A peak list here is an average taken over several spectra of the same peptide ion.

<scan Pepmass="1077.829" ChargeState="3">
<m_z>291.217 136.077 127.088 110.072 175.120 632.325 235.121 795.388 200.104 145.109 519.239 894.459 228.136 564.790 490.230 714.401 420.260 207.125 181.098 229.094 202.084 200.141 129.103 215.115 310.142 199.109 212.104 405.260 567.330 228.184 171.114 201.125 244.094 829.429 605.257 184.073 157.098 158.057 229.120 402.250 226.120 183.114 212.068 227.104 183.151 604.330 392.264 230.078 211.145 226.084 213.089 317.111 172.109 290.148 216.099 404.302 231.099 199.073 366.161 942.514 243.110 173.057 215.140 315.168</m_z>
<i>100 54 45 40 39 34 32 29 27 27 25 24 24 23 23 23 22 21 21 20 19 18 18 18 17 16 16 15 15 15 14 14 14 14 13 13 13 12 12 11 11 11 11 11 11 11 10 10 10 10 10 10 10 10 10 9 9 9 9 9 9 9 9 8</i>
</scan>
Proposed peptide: [+144.1021]-EMNIYVPHMIFGELLTSDNYDDAEDR (probable)
Calculated monoisotopic mass: 3230.4658 Da; Explained intensity: 31%; Stretches of unproven order: E1-N3, P7-H8, M9-D21, A23-E24
Ion assignments: 110.072 -> imm. H | 136.077 -> imm. Y | 145.109 -> intact tag | 175.120 -> y1 | 290.148 -> y2 | 317.111 -> int SDN | 366.161 -> int PHM | 490.230 -> y4 | 519.239 -> b3 | 564.790 -> b8++ | 604.330 -> a4 | 605.257 -> y5 | 632.325 -> b4 | 795.388 -> b5 | 894.459 -> b6

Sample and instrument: The origin of the sample is Plasmodium falciparum. The fragmentation method was HCD.